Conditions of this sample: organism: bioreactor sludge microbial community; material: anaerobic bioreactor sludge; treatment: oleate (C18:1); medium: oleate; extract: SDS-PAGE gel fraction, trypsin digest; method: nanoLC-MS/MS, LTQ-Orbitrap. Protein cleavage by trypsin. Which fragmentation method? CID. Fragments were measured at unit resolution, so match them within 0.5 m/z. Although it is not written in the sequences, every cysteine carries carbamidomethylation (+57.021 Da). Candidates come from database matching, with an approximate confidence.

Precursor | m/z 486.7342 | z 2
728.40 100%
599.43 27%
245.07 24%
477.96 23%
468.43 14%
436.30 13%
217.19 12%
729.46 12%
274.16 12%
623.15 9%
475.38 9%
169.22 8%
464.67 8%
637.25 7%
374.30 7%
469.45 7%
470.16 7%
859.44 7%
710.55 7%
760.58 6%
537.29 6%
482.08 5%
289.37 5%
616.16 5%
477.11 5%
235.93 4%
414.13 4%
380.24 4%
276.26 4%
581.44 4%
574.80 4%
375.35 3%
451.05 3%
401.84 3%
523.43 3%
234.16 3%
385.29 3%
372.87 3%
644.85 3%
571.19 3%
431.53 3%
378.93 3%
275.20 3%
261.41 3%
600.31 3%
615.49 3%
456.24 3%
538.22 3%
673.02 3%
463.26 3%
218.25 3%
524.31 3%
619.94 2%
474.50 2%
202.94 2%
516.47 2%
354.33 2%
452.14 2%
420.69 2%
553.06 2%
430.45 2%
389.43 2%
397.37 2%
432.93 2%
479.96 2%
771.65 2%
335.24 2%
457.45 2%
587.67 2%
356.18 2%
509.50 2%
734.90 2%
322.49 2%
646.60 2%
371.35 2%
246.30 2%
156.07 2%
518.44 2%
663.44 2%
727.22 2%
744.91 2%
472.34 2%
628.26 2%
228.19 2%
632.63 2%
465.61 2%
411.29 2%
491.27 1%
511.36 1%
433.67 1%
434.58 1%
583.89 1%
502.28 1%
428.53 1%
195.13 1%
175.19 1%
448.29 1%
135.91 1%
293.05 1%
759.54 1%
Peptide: LMEYFNR, near certain, 99%
PTMs: none
Chemical formula: C44H65N11O12S
Theoretical neutral mass: 971.4535 Da
Share of listed intensity explained: 46%
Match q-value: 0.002
Measured neutral mass: 971.454 Da
Stretches of unproven order: F5-R7
Fragment matches: a2 at 217.19, b2 at 245.07, b3 at 374.30, y3 at 436.30, prec-H2O^2 at 477.96, b4 at 537.29, b4 isotope at 538.22, y4 at 599.43, y4 isotope at 600.31, y5 at 728.40, y5 isotope at 729.46, y6 at 859.44